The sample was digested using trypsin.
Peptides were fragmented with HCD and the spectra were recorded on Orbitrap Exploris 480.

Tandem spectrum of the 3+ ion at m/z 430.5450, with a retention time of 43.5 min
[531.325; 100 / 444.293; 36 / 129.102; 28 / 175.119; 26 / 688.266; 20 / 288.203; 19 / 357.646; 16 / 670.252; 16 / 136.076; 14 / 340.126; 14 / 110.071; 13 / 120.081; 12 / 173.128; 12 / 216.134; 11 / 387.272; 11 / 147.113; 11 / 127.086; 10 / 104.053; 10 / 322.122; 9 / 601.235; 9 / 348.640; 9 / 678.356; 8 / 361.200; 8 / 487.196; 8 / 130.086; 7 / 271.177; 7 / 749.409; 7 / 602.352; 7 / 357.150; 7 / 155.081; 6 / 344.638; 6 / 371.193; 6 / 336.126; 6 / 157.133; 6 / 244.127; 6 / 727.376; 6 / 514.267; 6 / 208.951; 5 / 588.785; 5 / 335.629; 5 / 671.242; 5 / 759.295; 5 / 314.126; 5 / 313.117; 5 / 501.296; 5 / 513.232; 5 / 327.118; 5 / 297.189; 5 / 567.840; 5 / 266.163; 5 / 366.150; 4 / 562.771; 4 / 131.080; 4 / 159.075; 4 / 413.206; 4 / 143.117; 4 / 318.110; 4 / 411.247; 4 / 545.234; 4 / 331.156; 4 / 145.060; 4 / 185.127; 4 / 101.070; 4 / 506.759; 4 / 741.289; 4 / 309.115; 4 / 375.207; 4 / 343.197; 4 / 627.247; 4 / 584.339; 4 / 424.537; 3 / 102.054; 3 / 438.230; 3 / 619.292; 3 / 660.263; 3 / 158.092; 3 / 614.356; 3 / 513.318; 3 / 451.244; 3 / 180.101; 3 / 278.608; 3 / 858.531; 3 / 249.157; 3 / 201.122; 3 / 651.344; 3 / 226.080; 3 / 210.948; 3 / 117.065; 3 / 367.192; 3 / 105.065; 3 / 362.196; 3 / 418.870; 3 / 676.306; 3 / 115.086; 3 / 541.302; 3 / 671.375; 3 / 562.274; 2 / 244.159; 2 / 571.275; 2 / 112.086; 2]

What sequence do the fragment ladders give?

Taking the precursor at m/z 430.5450 with its charge of 3+, we get a neutral mass of 1288.613 Da.

We read the y series from the C-terminus, starting from water plus a proton (19.018):
y1 175.119: +156.101 = R
y2 288.203: +113.084 = L/I
y3 387.272: +99.069 = V
y4 444.293: +57.021 = G
y5 531.325: +87.032 = S
Final y -> MH+: 758.30 = unidentified residues

b series (read from the N-terminus; start 1.007, a proton):
b(n) 340.126: +339.119 = unidentified residues
b(n) 487.196: +147.070 = F
b(n) 601.235: +114.039 = N
b(n) 688.266: +87.031 = S

Given the precursor mass, the b ion at 688.266 and the y ion at 531.325 break bonds that are 71.04 apart: A

What the steps support is <339.119>FNSASGVLR; they leave the rest open. Any L could be I.

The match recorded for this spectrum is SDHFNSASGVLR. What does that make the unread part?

The gap of 339.119 is SDH, calculated 339.118.
The peptide's calculated mass is 1288.616 Da.

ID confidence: secure
Peaks accounted for:
110.071: imm H
112.086: imm R-NH3
117.065: SG-CO internal
120.081: imm F
131.080: SA-CO internal
145.060: SG internal
158.092: y1-NH3
159.075: SA internal
175.119: y1
244.127: SGV internal
266.163: y5(2+)
271.177: y2-NH3
288.203: y2
335.629: b6-H2O(2+)
336.126: b6-NH3(2+)
340.126: b3
344.638: b6(2+)
387.272: y3
424.537: prec-H2O(3+)
444.293: y4
487.196: b4
513.318: y5-H2O
531.325: y5
601.235: b5
670.252: b6-H2O
671.242: b6-NH3
688.266: b6
741.289: b7-H2O